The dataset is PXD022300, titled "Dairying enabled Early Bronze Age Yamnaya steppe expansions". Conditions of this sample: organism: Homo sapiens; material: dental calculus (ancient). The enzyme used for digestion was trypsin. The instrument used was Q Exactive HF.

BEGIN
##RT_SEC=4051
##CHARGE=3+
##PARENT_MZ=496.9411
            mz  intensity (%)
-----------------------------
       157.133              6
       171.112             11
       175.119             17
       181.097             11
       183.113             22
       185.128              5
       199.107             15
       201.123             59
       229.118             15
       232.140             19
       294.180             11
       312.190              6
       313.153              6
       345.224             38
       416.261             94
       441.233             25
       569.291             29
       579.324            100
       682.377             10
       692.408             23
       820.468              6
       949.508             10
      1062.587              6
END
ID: EVPTIEQLYALGR
Probability correct: 0.99
Matched intensity: 95%
Cleavages seen: 10 of 12
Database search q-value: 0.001
Observed mass: 1487.801 Da
Peak assignments: internal AL-CO at 157.133, internal LG at 171.112, y1 at 175.119, internal PT-H2O at 181.097, internal AL at 185.128, internal PT at 199.107, a2 at 201.123, b2 at 229.118, y2 at 232.140, internal PTI-H2O at 294.180, internal PTI at 312.190, y3 at 345.224, y4 at 416.261, internal PTIE at 441.233, internal PTIEQ at 569.291, y5 at 579.324, internal PTIEQL at 682.377, y6 at 692.408, y7 at 820.468, y8 at 949.508, y9 at 1062.587